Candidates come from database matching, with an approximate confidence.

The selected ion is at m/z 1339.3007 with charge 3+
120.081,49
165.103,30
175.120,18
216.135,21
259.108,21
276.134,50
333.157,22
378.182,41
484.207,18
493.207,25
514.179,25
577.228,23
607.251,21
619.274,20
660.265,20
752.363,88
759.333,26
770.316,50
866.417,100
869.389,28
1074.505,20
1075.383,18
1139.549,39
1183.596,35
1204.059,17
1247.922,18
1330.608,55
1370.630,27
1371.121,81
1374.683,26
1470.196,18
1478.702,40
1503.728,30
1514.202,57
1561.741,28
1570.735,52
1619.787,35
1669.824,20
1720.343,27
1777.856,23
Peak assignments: 120.081 (imm(F)) | 216.135 (internal SK) | 259.108 (b2-NH3) | 276.134 (b2) | 333.157 (b3) | 378.182 (y3) | 493.207 (y4) | 577.228 (b5) | 607.251 (y5) | 619.274 (y10-NH3^2) | 660.265 (b6-H2O) | 759.333 (b7-H2O) | 770.316 (y6) | 869.389 (y7) | 1074.505 (y18^2) | 1371.121 (y23^2) | 1470.196 (y25-NH3^2) | 1478.702 (y25^2) | 1514.202 (y26^2) | 1561.741 (y27-H2O^2) | 1570.735 (y27^2) | 1669.824 (y29^2) | 1720.343 (y30^2) | 1777.856 (y31^2)
Peptide: FQGEDTVVIASKPYAFDRVFQ(deam)SSTSQEQVYNDC(cam)AK (prob. 30%); or FQGEDTVVIASKPYAFDRVFQSSTSQEQ(deam)VYNDC(cam)AK (prob. 30%); or FQGEDTVVIASKPYAFDRVFQSSTSQ(deam)EQVYNDC(cam)AK (prob. 30%)
Too few site-determining ions to place the modification firmly.
Source protein: Kinesin-1 heavy chain (KIF5B, P33176); Species: Homo sapiens

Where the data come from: The sample was taken from Homo sapiens. The sample: clinical group: histologically normal; time: fetal; material: ovary; extract: basic reversed-phase peptide fractionation; method: basic reversed-phase fractionation, LTQ Orbitrap Elite; fraction: 17. Cleaved with trypsin. Ions fragmented via HCD.